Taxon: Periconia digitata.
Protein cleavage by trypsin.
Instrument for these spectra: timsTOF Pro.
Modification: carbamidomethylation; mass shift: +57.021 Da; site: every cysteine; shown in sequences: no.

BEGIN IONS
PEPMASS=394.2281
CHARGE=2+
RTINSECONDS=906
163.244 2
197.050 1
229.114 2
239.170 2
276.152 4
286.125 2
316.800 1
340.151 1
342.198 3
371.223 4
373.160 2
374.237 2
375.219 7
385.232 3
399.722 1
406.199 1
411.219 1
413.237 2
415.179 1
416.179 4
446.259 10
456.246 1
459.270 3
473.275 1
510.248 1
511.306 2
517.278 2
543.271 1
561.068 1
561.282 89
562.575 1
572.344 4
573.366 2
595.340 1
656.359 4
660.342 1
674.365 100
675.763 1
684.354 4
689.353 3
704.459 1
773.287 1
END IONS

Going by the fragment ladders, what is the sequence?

The precursor appears at m/z 394.2281 with charge 2+; its neutral mass is 786.442 Da.

y series | from C-terminus | start H2O + H+ (19.018):
y2 276.152: +257.134 = a gap that could be A + W, or E + K, or R + T
y3 375.219: +99.067 = V
y4 446.259: +71.040 = A
y5 561.282: +115.023 = D
y6 674.365: +113.083 = L/I
From the end of the y ladder to the whole peptide (MH+): 113.08 = L/I

b series (read from the N-terminus; start 1.007, a proton):
b 342.198: +341.191 = a gap that this step does not resolve
b 413.237: +71.039 = A
Gap between the last b ion and the whole peptide (MH+, less water): 356.20 = a gap that this step does not resolve

Together the steps give LLDAV<gap 257.134>, with each open stretch written as its mass. Leu and Ile weigh the same, so both are written L.

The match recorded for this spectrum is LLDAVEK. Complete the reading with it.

257.134: EK, 257.138 by calculation
Its calculated mass is 786.449 Da, and the precursor gives 786.442.

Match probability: 98%
Fragment annotation:
y6 674.365
y5 561.282
y4 446.259
y3 375.219
y2 276.152
y6-H2O 656.359
b3 342.198
b4 413.237
internal LD 229.114
y5-H2O 543.271
internal DAVE 415.179